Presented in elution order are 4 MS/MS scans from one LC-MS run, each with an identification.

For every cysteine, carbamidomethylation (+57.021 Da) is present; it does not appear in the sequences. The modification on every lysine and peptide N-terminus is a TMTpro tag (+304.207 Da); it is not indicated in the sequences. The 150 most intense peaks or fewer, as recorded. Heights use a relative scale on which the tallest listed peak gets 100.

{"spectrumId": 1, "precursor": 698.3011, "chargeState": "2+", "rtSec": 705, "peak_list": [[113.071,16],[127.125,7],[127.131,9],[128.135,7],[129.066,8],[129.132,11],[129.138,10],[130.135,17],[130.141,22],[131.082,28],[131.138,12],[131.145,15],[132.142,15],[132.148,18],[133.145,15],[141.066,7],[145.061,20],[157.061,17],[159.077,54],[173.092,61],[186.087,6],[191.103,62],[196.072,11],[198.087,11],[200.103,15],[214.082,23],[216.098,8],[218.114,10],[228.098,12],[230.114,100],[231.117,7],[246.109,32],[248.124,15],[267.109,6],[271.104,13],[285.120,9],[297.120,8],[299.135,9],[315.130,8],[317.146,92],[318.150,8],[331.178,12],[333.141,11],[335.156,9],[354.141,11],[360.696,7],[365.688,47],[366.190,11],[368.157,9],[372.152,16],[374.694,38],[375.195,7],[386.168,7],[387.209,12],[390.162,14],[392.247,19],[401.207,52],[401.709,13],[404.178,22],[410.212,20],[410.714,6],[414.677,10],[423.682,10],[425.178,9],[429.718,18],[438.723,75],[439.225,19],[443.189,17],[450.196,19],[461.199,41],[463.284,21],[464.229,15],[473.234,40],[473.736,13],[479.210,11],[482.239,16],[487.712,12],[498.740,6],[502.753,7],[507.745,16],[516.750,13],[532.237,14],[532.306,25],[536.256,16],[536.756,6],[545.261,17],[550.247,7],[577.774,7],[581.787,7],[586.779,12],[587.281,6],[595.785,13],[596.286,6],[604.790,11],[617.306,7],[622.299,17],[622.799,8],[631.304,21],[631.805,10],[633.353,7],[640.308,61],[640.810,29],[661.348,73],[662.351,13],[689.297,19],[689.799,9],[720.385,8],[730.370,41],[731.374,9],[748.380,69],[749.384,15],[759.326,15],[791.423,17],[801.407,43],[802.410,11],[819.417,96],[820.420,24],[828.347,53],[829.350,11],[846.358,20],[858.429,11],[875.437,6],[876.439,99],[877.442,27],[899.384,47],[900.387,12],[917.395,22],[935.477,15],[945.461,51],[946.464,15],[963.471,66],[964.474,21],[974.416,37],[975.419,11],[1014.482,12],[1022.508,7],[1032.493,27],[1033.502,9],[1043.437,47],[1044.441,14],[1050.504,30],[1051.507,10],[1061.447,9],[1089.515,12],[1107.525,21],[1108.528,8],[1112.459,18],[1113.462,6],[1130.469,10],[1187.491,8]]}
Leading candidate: SAS(+79.97)ESAGSSGTA
Est. probability: 0.99
Peak assignments: 127.125 reporter ion, 127.131 reporter ion, 128.135 reporter ion, 129.066 int(AG), 129.132 reporter ion, 129.138 reporter ion, 130.135 reporter ion, 130.141 reporter ion, 131.082 int(SA-28), 131.138 reporter ion, 131.145 reporter ion, 132.142 reporter ion, 132.148 reporter ion, 133.145 reporter ion, 141.066 int(SA-18), 145.061 int(GS), 159.077 int(SA), 173.092 y2-18, 191.103 y2, 198.087 int(SAG-18), 216.098 int(SAG), 228.098 int(SGT-18), 230.114 y3-18, 231.117 y3-18 iso1, 246.109 int(SGT), 248.124 y3, 317.146 y4-18, 318.150 y4-18 iso1, 333.141 int(SSGT), 335.156 y4, 392.247 b1, 404.178 y5-18, 461.199 y6-18, 463.284 b2, 479.210 y6, 532.237 y7-18, 532.306 b3-98, 550.247 y7, 661.348 b4-98, 662.351 b4-98 iso1, 689.297 p-18^2, 689.799 p-18^2 iso1, 748.380 b5-98, 749.384 b5-98 iso1, 759.326 b4, 819.417 b6-98, 820.420 b6-98 iso1, 828.347 b5-18, 829.350 b5-18 iso1, 846.358 b5, 876.439 b7-98, 877.442 b7-98 iso1, 899.384 b6-18, 900.387 b6-18 iso1, 917.395 b6, 963.471 b8-98, 964.474 b8-98 iso1, 974.416 b7, 975.419 b7 iso1, 1043.437 b8-18, 1044.441 b8-18 iso1, 1050.504 b9-98, 1051.507 b9-98 iso1, 1061.447 b8, 1107.525 b10-98, 1108.528 b10-98 iso1, 1130.469 b9-18, 1187.491 b10-18

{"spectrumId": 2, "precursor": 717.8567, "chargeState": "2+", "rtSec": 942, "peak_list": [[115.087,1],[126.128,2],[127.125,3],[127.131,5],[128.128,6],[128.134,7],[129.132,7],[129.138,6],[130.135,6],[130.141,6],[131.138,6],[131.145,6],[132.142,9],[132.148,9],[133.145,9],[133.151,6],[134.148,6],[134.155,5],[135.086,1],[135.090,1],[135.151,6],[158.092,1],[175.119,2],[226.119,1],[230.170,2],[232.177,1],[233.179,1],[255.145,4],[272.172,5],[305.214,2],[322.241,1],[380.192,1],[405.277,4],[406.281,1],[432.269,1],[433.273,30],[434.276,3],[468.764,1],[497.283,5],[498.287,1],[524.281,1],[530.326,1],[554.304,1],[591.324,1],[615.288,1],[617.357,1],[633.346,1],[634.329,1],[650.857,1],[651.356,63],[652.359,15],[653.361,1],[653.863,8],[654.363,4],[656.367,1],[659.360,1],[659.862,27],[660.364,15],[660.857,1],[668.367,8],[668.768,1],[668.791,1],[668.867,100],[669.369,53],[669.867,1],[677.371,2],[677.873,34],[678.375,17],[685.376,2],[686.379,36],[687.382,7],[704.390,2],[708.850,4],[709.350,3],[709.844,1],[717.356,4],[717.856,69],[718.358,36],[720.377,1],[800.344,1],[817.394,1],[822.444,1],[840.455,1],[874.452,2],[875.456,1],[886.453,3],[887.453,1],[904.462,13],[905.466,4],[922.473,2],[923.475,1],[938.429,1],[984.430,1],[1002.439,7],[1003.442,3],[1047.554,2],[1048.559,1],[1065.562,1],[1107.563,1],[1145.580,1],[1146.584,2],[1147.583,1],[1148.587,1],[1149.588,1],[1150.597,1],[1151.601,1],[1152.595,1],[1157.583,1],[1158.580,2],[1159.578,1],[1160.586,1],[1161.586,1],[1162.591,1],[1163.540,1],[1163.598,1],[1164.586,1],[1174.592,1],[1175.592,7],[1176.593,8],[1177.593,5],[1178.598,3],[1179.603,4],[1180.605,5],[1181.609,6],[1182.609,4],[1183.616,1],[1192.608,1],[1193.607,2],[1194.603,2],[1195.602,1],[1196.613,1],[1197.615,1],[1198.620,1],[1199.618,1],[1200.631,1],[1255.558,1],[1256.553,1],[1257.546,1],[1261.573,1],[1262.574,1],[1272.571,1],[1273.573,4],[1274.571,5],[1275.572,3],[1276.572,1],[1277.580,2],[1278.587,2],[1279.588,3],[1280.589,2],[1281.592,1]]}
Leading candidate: QPSS(+79.97)PGPQPR
Est. probability: 0.99
Peak assignments: 126.128 reporter ion, 127.125 reporter ion, 127.131 reporter ion, 128.128 reporter ion, 128.134 reporter ion, 129.132 reporter ion, 129.138 reporter ion, 130.135 reporter ion, 130.141 reporter ion, 131.138 reporter ion, 131.145 reporter ion, 132.142 reporter ion, 132.148 reporter ion, 133.145 reporter ion, 133.151 reporter ion, 134.148 reporter ion, 134.155 reporter ion, 135.151 reporter ion, 158.092 y1-17, 175.119 y1, 226.119 int(PQ), 255.145 y2-17, 272.172 y2, 305.214 tag ion, 380.192 int(PGPQ), 405.277 a1, 406.281 a1 iso1, 433.273 b1, 434.276 b1 iso1, 497.283 y4, 498.287 y4 iso1, 530.326 b2, 554.304 y5, 617.357 b3, 634.329 y6-17, 651.356 y6, 652.359 y6 iso1, 653.361 y6 iso2, 668.867 p-98^2, 669.369 p-98^2 iso1, 669.867 p-98^2 iso2, 686.379 b4-98, 687.382 b4-98 iso1, 708.850 p-18^2, 709.350 p-18^2 iso1, 717.856 p^2, 718.358 p^2 iso1, 720.377 y7-98, 800.344 y7-18, 840.455 b6-98, 904.462 y9-98, 905.466 y9-98 iso1, 938.429 b6, 984.430 y9-18, 1002.439 y9, 1003.442 y9 iso1, 1065.562 b8-98, 1163.540 b8

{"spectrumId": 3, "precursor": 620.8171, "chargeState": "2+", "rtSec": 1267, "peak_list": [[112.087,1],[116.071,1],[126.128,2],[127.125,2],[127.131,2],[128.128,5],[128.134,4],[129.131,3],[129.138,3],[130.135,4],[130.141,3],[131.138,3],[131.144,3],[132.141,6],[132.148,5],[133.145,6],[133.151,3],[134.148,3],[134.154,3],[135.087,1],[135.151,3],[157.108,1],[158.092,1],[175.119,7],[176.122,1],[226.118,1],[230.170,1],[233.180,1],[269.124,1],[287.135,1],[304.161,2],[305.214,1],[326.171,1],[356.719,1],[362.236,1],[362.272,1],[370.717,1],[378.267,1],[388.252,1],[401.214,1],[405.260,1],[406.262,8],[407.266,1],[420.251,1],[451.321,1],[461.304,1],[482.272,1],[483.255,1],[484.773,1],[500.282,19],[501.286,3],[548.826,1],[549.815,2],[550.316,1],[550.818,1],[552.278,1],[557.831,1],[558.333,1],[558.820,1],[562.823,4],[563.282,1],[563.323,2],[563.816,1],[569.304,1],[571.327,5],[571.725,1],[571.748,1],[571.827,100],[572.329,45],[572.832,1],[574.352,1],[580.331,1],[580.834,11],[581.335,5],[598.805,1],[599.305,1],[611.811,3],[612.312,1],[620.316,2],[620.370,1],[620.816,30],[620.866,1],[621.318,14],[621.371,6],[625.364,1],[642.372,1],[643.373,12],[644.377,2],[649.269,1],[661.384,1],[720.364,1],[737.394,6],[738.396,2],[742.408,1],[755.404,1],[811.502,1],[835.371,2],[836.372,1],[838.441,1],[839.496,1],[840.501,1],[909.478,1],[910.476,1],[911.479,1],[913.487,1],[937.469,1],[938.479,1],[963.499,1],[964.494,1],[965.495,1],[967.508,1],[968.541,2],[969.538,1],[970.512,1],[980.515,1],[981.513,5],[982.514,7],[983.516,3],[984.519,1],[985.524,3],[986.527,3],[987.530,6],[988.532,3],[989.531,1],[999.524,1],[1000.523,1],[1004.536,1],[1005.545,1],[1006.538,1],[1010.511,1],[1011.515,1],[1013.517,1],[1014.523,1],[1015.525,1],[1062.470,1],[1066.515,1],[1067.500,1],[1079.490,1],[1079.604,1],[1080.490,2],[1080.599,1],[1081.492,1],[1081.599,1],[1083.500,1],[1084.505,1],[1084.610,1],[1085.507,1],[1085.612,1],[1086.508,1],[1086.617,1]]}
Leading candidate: TPAS(+79.97)PVER
Est. probability: 0.98
Peak assignments: 112.087 imm(R-17), 126.128 reporter ion, 127.125 reporter ion, 127.131 reporter ion, 128.128 reporter ion, 128.134 reporter ion, 129.131 reporter ion, 129.138 reporter ion, 130.135 reporter ion, 130.141 reporter ion, 131.138 reporter ion, 131.144 reporter ion, 132.141 reporter ion, 132.148 reporter ion, 133.145 reporter ion, 133.151 reporter ion, 134.148 reporter ion, 134.154 reporter ion, 135.151 reporter ion, 157.108 y1-18, 158.092 y1-17, 175.119 y1, 176.122 y1 iso1, 287.135 y2-17, 304.161 y2, 305.214 tag ion, 326.171 int(PVE), 378.267 a1, 406.262 b1, 407.266 b1 iso1, 482.272 y4-18, 483.255 y4-17, 500.282 y4, 501.286 y4 iso1, 569.304 y5-98, 571.827 p-98^2, 572.329 p-98^2 iso1, 572.832 p-98^2 iso2, 574.352 b3, 611.811 p-18^2, 612.312 p-18^2 iso1, 620.816 p^2, 621.318 p^2 iso1, 643.373 b4-98, 644.377 b4-98 iso1, 649.269 y5-18, 737.394 y7-98, 738.396 y7-98 iso1, 835.371 y7, 836.372 y7 iso1, 839.496 b6-98, 840.501 b6-98 iso1, 909.478 a6, 910.476 a6 iso1, 911.479 a6 iso2, 937.469 b6, 938.479 b6 iso1, 968.541 b7-98, 969.538 b7-98 iso1, 1066.515 b7

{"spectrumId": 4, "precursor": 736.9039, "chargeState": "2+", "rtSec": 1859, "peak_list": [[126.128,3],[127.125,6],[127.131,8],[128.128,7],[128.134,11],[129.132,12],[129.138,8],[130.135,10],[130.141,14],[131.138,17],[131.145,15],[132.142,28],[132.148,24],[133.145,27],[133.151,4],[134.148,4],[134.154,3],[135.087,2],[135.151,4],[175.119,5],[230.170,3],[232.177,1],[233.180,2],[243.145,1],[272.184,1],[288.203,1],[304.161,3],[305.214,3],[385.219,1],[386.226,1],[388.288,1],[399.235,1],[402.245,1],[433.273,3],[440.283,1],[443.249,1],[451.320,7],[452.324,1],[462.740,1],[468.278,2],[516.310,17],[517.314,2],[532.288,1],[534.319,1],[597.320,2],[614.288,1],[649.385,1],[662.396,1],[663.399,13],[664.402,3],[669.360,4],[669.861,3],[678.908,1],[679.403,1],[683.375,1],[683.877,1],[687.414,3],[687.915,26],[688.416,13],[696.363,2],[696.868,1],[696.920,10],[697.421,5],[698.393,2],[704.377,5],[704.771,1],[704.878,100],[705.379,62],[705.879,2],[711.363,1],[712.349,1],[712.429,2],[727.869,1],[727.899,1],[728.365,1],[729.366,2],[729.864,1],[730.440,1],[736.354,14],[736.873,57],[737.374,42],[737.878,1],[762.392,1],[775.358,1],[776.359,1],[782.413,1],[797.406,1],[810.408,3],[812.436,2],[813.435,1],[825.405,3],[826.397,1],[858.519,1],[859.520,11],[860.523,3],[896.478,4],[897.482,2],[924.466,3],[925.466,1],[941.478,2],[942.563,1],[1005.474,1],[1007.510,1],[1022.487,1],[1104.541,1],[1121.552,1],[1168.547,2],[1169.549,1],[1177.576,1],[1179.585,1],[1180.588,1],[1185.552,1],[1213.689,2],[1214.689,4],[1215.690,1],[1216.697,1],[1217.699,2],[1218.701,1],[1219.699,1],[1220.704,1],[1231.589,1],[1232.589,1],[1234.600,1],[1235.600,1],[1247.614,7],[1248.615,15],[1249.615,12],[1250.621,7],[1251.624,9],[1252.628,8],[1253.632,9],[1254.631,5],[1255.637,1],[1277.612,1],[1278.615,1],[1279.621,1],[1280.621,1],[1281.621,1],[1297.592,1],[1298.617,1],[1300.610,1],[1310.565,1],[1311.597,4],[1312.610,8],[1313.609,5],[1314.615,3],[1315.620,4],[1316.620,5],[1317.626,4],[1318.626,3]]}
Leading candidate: QT(+79.97)PVPDK
Est. probability: 0.90
Peak assignments: 126.128 reporter ion, 127.125 reporter ion, 127.131 reporter ion, 128.128 reporter ion, 128.134 reporter ion, 129.132 reporter ion, 129.138 reporter ion, 130.135 reporter ion, 130.141 reporter ion, 131.138 reporter ion, 131.145 reporter ion, 132.142 reporter ion, 132.148 reporter ion, 133.145 reporter ion, 133.151 reporter ion, 134.148 reporter ion, 134.154 reporter ion, 135.151 reporter ion, 305.214 tag ion, 433.273 b1, 451.320 y1, 452.324 y1 iso1, 516.310 b2-98, 517.314 b2-98 iso1, 614.288 b2, 663.399 y3, 664.402 y3 iso1, 687.915 p-98^2, 688.416 p-98^2 iso1, 712.429 b4-98, 727.899 p-18^2, 782.413 a4, 810.408 b4, 859.520 y5, 860.523 y5 iso1, 942.563 y6-98, 1022.487 b6

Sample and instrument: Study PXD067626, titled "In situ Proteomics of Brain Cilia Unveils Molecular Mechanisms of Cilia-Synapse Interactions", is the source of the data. The sample is from Mus musculus. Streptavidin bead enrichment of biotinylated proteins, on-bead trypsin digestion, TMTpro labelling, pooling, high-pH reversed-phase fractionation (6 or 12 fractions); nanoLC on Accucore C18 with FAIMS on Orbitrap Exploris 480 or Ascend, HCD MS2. Conditions of this sample: extract: streptavidin-enriched biotinylated proteins. The enzyme used for digestion was trypsin. The experiment used HCD for fragmentation.